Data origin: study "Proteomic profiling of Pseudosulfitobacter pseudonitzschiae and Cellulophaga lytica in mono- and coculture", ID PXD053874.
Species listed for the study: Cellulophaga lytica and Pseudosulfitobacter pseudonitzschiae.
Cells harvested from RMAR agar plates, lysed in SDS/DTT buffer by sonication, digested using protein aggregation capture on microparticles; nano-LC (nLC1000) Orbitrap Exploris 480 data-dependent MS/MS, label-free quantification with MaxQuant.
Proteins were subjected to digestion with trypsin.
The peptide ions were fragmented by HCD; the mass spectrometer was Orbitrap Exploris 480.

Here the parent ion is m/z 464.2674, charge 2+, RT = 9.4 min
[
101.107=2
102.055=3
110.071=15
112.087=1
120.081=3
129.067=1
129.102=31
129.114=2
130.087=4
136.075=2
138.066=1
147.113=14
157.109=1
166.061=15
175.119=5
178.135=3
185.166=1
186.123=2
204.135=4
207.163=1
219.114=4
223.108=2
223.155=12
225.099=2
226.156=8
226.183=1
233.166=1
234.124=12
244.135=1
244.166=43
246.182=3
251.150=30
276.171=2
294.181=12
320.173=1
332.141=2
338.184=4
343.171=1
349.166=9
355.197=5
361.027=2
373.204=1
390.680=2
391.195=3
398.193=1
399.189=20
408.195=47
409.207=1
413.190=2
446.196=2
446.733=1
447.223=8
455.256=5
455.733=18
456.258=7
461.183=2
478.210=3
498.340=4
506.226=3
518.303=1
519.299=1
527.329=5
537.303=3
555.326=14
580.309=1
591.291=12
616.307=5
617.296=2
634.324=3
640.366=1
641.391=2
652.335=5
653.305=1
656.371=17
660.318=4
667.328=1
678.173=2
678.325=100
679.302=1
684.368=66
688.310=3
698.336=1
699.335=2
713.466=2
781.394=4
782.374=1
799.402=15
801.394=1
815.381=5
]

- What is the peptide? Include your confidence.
  * RGELVEPK (confidence 0.99)

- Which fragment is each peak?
  Imm-K 101.107
Imm-E 102.055
Imm-R-NH3 112.087
y1-H2O 129.102
a1 129.114
y1-NH3 130.087
y1 147.113
y2-H2O 226.156
y2 244.166
b3 343.171
y3-H2O 355.197
y3 373.204
b4 456.258
a5 527.329
b5 555.326
a6 656.371
b6 684.368

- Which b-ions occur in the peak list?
  b3, b4, b5 and b6.

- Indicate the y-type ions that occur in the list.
  y1, y2 and y3.